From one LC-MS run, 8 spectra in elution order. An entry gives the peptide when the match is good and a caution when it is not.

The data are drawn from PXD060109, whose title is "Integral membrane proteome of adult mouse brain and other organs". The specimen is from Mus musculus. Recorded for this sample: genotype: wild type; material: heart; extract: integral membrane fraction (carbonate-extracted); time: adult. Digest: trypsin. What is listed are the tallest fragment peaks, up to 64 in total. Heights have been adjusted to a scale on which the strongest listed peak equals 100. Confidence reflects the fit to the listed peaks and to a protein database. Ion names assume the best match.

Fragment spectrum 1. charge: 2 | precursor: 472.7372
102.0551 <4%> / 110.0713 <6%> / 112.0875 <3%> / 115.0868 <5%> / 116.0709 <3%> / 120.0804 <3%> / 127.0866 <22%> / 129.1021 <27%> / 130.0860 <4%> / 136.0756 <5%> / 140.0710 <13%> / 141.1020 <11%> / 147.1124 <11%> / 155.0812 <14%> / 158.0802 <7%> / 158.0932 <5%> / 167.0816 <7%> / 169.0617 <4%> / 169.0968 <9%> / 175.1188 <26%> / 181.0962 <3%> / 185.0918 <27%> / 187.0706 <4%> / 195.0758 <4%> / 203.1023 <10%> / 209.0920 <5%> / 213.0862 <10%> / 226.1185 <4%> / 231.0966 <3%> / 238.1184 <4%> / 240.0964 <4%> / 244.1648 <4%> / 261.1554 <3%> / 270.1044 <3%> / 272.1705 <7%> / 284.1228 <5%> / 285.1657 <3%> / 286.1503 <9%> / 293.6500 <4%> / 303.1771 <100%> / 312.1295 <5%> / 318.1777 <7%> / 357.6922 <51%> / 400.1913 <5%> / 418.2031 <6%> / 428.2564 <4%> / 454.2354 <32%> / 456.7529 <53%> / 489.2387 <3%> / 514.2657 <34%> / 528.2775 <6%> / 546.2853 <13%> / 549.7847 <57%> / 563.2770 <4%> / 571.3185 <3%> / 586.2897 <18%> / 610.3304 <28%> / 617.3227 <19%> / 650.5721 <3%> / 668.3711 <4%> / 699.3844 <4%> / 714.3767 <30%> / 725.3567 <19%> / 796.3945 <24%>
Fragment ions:
147.1124	y1+ +K
261.1554	y2+ +N
318.1777	y3+ +G
546.2853	y5+ +S[+27.9949]L
617.3227	y6+ +A
714.3767	y7+ +P
357.6922	y7++
231.0966	b2+ +ET
129.1021	y1-H2O+
130.0860	y1-NH3+
528.2775	y5-H2O+
213.0862	b2-H2O+
102.0551	a1+
203.1023	a2+
284.1228	internal PAS[+27.9949]
Call: ETPAS[+27.9949]LGNK, probable, 90%
Mods: formylation on S5 | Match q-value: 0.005 | Organism: Mus musculus | Order taken from the database: E1-T2, S5-L6

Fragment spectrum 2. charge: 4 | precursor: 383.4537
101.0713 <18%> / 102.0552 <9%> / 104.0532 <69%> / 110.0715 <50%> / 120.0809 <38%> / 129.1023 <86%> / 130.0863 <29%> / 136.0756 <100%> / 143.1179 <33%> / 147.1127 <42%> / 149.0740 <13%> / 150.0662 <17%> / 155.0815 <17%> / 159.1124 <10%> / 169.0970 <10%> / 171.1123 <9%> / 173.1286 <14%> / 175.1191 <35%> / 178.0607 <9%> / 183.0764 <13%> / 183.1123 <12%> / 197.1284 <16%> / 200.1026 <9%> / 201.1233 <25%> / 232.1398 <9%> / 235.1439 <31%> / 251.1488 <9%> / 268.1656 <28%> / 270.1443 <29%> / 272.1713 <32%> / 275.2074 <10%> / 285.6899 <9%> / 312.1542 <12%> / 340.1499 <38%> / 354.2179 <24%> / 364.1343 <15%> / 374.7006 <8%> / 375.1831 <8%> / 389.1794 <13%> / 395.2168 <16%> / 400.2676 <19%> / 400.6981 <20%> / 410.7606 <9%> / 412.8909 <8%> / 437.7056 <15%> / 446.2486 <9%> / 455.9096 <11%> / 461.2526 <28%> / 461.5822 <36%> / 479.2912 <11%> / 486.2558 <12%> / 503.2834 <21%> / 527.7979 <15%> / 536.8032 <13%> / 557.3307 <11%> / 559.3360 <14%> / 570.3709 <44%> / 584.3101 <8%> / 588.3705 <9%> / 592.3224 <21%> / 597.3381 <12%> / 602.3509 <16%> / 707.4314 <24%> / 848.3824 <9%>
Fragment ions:
175.1191	y1+ +R
272.1713	y2+ +P
400.2676	y3+ +K
570.3709	y5+ +GI
285.6899	y5++
707.4314	y6+ +H
354.2179	y6++
410.7606	y7++ +L
479.2912	y8++ +H
536.8032	y9++ +S[+27.9949]
340.1499	b9+++
527.7979	y9-H2O++
592.3224	y10-NH3++
101.0713	imm. Q
104.0532	imm. M
110.0715	imm. H
Call: MQAQS[+27.9949]HLHGIKPR, possible, 60%; or [+27.9949]-MQAQSHLHGIKPR, unlikely, 30%
Localization is not certain.
Organism: Mus musculus

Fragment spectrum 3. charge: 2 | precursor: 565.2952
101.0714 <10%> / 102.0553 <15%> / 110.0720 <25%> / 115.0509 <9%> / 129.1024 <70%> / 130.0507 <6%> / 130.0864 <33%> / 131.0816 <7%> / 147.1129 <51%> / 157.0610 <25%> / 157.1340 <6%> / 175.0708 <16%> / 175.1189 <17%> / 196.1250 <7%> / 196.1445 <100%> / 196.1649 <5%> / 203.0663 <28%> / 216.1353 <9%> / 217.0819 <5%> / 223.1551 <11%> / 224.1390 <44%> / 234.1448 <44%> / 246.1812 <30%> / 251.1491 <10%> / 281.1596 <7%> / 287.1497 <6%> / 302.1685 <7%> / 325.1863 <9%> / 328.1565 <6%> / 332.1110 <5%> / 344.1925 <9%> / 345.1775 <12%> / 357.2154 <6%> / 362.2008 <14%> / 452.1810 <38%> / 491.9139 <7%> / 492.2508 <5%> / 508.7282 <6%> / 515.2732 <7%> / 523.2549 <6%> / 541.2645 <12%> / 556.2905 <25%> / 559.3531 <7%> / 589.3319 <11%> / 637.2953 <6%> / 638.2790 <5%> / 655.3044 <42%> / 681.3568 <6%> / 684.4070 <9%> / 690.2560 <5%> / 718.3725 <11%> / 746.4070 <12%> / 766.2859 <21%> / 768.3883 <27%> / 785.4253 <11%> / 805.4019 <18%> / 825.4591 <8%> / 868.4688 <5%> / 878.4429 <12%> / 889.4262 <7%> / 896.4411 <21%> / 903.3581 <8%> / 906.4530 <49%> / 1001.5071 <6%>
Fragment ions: none made
Call: no reliable match

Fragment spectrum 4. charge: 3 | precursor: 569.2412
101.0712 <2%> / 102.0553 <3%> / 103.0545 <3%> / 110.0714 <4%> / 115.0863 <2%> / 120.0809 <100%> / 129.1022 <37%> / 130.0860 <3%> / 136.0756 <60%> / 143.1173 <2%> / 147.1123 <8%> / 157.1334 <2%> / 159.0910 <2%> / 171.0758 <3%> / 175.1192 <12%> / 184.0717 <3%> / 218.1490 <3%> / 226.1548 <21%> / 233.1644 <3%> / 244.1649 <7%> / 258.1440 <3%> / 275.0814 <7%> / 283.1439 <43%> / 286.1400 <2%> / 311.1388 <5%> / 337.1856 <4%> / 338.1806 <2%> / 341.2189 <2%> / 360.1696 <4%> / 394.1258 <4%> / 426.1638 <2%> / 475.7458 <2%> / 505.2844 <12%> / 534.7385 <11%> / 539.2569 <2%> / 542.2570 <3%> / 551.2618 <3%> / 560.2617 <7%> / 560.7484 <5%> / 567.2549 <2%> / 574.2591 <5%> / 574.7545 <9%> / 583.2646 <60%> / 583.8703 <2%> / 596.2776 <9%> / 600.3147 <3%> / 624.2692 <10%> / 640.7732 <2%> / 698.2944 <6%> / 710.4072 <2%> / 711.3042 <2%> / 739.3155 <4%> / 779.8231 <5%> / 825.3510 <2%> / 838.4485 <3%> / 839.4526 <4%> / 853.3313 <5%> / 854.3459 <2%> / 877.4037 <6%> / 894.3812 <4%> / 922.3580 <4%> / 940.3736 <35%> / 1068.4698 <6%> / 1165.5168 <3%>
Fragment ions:
175.1192	y1+ +R
338.1806	y2+ +Y
539.2569	y4+ +NS
596.2776	y5+ +G
711.3042	y6+ +D
825.3510	y7+ +N
940.3736	y8+ +S[+27.9949]
1068.4698	y9+ +K
534.7385	y9++
1165.5168	y10+ +P
583.2646	y10++
640.7732	y11++ +D
698.2944	y12++ +D
779.8231	y13++ +Y
311.1388	b2+ +FY
426.1638	b3+ +D
922.3580	y8-H2O+
574.2591	y10-H2O++
574.7545	y10-NH3++
283.1439	a2+
226.1548	internal PK
394.1258	internal YDD
120.0809	imm. F
136.0756	imm. Y
Call: FYDDPKS[+27.9949]NDGNSYR, probable, 85%
Mods: formylation on S7 | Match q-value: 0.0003 | Organism: Mus musculus | Order taken from the database: N11-S12

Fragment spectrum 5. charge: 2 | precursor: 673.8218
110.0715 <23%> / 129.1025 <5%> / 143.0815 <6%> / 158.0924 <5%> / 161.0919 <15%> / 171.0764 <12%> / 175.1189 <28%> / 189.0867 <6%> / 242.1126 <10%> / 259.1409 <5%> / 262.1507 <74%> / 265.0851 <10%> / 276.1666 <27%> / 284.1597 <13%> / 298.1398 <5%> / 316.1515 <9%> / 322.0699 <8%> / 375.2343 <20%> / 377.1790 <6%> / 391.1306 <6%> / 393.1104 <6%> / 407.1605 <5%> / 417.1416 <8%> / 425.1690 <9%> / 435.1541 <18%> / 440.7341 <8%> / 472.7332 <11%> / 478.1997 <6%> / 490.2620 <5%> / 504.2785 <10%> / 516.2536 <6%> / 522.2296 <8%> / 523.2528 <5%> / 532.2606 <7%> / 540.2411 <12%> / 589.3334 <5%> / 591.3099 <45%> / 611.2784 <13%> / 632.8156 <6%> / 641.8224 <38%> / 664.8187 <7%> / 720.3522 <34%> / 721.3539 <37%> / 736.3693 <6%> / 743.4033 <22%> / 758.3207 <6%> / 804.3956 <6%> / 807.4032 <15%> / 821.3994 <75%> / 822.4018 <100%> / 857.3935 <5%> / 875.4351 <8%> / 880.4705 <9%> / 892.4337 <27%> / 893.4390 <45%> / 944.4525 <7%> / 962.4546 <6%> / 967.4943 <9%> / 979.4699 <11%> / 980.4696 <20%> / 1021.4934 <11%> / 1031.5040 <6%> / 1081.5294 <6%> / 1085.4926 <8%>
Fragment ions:
175.1189	y1+ +R
262.1507	y2+ +S
377.1790	y3+ +D
490.2620	y4+ +I
589.3334	y5+ +V
736.3693	y6+ +M[+15.9949]
807.4032	y7+ +A
944.4525	y8+ +H
472.7332	y8++
1031.5040	y9+ +S
516.2536	y9++
316.1515	b3+ +[+27.9949]-SSL
540.2411	b5+ +SH
611.2784	b6+ +A
758.3207	b7+ +M[+15.9949]
857.3935	b8+ +V
1085.4926	b10+ +ID
158.0924	y1-NH3+
743.4033	y7-CH4SO+
440.7341	y8-CH4SO++
967.4943	y9-CH4SO+
298.1398	b3-H2O+
522.2296	b5-H2O+
1021.4934	b10-CH4SO+
641.8224	prec-CH4SO++
664.8187	prec-H2O++
110.0715	imm. H
Call: [+27.9949]-SSLSHAM[+15.9949]VIDSR, unlikely, 30%; or S[+27.9949]SLSHAM[+15.9949]VIDSR, unlikely, 25%; or SS[+27.9949]LSHAM[+15.9949]VIDSR, unlikely, 25%
Localization is not certain.
Organism: Mus musculus

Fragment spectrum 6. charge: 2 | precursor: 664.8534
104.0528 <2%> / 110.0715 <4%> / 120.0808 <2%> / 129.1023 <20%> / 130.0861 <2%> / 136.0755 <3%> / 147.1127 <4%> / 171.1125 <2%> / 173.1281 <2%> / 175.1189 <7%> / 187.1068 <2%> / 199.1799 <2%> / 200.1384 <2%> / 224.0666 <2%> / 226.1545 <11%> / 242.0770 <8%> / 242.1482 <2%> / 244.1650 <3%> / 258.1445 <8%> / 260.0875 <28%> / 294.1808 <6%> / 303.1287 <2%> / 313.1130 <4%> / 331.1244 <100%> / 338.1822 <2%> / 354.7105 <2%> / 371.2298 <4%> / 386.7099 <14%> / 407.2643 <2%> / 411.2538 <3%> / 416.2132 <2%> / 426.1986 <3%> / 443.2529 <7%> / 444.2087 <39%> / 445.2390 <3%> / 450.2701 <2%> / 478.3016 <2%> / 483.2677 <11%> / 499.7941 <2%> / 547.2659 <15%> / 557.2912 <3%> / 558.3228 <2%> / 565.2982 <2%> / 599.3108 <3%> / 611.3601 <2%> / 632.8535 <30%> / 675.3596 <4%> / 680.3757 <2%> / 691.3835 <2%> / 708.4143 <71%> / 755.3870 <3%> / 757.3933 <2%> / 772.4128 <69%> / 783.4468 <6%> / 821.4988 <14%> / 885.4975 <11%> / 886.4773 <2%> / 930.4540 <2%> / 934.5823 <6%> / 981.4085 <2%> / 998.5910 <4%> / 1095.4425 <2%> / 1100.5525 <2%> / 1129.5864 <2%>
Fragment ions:
175.1189	y1+ +R
547.2659	y4+ +PQM[+15.9949]
675.3596	y5+ +K
772.4128	y6+ +P
386.7099	y6++
885.4975	y7+ +L
443.2529	y7++
499.7941	y8++ +L
260.0875	b3+ +[+27.9949]-SSG
331.1244	b4+ +A
444.2087	b5+ +L
557.2912	b6+ +L
483.2677	y4-CH4SO+
611.3601	y5-CH4SO+
708.4143	y6-CH4SO+
755.3870	y6-NH3+
354.7105	y6-CH4SO++
821.4988	y7-CH4SO+
411.2538	y7-CH4SO++
934.5823	y8-CH4SO+
242.0770	b3-H2O+
313.1130	b4-H2O+
426.1986	b5-H2O+
303.1287	a4+
416.2132	a5+
632.8535	prec-CH4SO++
226.1545	internal PK
242.1482	internal GAL
104.0528	imm. M
Call: [+27.9949]-SSGALLPKPQM[+15.9949]R, likely, 75%; or [+27.9949]-SSGALLPKP[+15.9949]QMR, unlikely, 5%
Localization is not certain.

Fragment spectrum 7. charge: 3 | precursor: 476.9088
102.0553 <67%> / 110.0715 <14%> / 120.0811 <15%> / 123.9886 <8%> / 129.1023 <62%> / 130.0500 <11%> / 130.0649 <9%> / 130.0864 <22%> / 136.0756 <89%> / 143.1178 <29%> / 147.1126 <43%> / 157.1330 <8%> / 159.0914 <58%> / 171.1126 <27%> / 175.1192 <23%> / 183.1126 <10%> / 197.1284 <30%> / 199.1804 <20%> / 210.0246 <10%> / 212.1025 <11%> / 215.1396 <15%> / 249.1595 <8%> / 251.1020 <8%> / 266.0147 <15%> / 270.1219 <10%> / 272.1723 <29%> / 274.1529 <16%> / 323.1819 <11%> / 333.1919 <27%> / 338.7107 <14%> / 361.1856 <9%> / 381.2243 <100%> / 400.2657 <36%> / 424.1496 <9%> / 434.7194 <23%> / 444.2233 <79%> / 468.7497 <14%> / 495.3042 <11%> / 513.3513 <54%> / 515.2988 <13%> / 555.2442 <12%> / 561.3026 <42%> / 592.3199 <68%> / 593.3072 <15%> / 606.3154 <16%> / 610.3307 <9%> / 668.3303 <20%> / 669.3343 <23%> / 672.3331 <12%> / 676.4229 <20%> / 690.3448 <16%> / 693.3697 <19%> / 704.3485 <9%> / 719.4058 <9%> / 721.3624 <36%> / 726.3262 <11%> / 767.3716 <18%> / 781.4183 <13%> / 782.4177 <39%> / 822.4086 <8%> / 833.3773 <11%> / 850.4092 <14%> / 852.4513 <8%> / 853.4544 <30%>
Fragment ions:
147.1126	y1+ +K
333.1919	y2+ +W
561.3026	y4+ +VT[+27.9949]
690.3448	y5+ +E
610.3307	b5+
129.1023	y1-H2O+
130.0864	y1-NH3+
444.2233	y3-H2O+
672.3331	y5-H2O+
381.2243	b3-H2O+
592.3199	b5-H2O+
593.3072	b5-NH3+
721.3624	b6-H2O+
361.1856	b6-H2O++
850.4092	b7-H2O+
102.0553	a1+
215.1396	a2+
212.1025	internal PN
159.0914	imm. W
Call: ELRPNEEVT[+27.9949]WK, probable, 90%
Mods: formylation on T9 | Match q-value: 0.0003 | Organism: Mus musculus | Order taken from the database: E1-N5, V8-T9

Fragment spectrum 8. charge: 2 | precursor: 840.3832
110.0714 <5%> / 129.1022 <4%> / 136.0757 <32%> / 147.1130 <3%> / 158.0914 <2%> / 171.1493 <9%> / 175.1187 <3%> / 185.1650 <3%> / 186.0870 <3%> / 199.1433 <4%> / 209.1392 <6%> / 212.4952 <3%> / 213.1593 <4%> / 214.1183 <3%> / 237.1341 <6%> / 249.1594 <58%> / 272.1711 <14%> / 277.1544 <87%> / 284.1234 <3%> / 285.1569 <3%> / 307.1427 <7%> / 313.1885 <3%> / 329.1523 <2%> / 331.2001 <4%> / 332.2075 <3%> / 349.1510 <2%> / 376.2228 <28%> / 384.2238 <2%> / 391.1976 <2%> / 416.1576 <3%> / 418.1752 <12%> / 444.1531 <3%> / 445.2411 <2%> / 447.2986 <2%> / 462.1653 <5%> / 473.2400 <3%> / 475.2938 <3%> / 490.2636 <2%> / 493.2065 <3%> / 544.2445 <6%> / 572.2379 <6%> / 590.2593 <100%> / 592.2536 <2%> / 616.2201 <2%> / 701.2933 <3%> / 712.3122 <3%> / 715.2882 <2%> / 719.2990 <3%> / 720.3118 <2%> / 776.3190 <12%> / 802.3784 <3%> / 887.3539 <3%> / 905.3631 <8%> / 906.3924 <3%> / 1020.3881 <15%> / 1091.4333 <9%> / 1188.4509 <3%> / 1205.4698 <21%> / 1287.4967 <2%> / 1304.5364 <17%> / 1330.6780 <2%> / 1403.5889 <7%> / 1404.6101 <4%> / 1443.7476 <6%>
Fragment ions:
147.1130	y1+ +K
307.1427	y2+ +C[+57.0215]
493.2065	y4+ +GT[+27.9949]
590.2593	y5+ +P
719.2990	y6+ +E
776.3190	y7+ +G
905.3631	y8+ +E
1020.3881	y9+ +D
1091.4333	y10+ +A
1205.4698	y11+ +N
1304.5364	y12+ +V
1403.5889	y13+ +V
277.1544	b2+ +YL
376.2228	b3+ +V
475.2938	b4+ +V
129.1022	y1-H2O+
418.1752	y3-H2O+
701.2933	y6-H2O+
887.3539	y8-H2O+
1188.4509	y11-NH3+
1287.4967	y12-NH3+
249.1594	a2+
447.2986	a4+
158.0914	internal NA-CO
171.1493	internal VV-CO
185.1650	internal LV-CO
186.0870	internal NA
199.1433	internal VV
213.1593	internal LV
214.1183	internal VN
284.1234	internal GEP
285.1569	internal VNA
313.1885	internal VVN
384.2238	internal VVNA
444.1531	internal PGT[+27.9949]C[+57.0215]
136.0757	imm. Y
Call: YLVVNADEGEPGT[+27.9949]C[+57.0215]K, probable, 90%
Mods: formylation on T13 and carbamidomethylation on C14 | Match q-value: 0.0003 | Organism: Mus musculus | Order taken from the database: Y1-L2, G12-T13